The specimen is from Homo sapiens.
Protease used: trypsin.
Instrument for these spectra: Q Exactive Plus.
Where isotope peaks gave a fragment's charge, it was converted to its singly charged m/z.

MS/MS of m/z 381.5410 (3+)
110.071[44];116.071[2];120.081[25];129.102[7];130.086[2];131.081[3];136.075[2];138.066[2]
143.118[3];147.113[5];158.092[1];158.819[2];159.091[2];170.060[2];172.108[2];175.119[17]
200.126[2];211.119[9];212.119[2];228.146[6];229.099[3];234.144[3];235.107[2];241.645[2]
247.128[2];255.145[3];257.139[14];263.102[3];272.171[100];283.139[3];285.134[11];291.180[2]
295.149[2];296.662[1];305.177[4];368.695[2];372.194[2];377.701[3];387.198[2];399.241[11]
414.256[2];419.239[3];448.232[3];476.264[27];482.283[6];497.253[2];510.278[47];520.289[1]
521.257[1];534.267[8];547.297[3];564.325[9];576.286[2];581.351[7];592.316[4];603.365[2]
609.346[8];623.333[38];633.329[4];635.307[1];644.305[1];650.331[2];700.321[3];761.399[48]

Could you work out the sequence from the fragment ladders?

Neutral precursor mass: 1141.601 Da, from m/z 381.5410 at charge 3+.

y ions, from the C-terminus, starting at water plus a proton (19.018):
y1 175.119: +156.101 = R
y2 272.171: +97.052 = P
y3 387.198: +115.027 = D
y4 534.267: +147.069 = F
y5 633.329: +99.062 = V
y6 761.399: +128.070 = Q
Gap between the last y ion and the whole peptide (MH+): 381.21 = a stretch of undetermined residues

b ladder from the N-terminus, baseline proton = 1.007:
b2 228.146: +227.139 = a gap (could be A + R, or L/I + N, or Q + V, in either order)
b? 510.278: +282.132 = a stretch of undetermined residues
b? 609.346: +99.068 = V

Between the cleavages of b 228.146 and y 761.399, by the precursor mass: 154.07 = a gap (could be G + P, in either order)

From these steps alone: [gap 227.139][gap 154.07]QVFDPR.

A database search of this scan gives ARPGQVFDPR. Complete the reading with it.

227.139 = AR (calculated 227.138)
154.07 = PG (calculated 154.074)
Whole peptide: calculated 1141.599 Da, measured 1141.601.

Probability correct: 99%
Peak annotations: immonium F = 120.081, y1-NH3 = 158.092, y1 = 175.119, b2-NH3 = 211.119, b2 = 228.146, FD-CO internal = 235.107, b5-NH3++ = 247.128, y2-NH3 = 255.145, FD internal = 263.102, y2 = 272.171, PGQ internal = 283.139, b6-NH3++ = 296.662, b6++ = 305.177, y6-H2O++ = 372.194, y3 = 387.198, a5 = 482.283, b5 = 510.278, y4 = 534.267, a6 = 581.351, b6-NH3 = 592.316, b6 = 609.346, y5 = 633.329, PGQVFD internal = 644.305, y6 = 761.399